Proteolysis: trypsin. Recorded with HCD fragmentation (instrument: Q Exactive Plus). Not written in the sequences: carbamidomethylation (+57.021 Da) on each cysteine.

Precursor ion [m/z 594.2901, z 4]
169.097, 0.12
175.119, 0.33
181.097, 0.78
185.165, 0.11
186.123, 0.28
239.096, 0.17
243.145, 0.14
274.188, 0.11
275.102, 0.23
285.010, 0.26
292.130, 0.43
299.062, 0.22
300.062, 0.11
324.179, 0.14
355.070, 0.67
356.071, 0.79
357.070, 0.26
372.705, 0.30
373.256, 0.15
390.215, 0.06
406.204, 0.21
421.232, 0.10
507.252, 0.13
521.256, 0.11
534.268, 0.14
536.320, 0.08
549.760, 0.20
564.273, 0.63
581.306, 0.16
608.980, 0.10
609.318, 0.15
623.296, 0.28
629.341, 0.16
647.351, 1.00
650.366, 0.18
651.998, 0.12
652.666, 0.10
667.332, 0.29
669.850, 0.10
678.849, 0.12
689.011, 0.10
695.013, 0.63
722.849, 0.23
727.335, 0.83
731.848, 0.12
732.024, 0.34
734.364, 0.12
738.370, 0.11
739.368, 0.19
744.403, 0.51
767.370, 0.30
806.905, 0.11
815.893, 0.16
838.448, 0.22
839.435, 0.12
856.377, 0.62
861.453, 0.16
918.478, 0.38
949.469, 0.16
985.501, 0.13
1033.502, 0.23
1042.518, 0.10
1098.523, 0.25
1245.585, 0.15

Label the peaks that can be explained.
175.119 = y(1) | 243.145 = internal-GGK | 275.102 = b(2)-NH3 | 292.130 = b(2) | 390.215 = internal-FGGK | 406.204 = y(4) | 507.252 = y(5) | 521.256 = y(10) 2+ | 549.760 = y(11) 2+ | 564.273 = y(6) | 608.980 = y(18) 3+ | 609.318 = y(18) 3+ M+1 | 623.296 = y(12) 2+ | 651.998 = y(19) 3+ | 667.332 = b(12) 2+ | 695.013 = y(20) 3+ | 727.335 = y(7) | 815.893 = b(15)-NH3 2+ | 856.377 = y(8) | 1033.502 = y(20)-NH3 2+ | 1098.523 = y(11) | 1245.585 = y(12)

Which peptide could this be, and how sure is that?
{"YQEEGRPAVVFGGKEYGTGSSR": "99%"}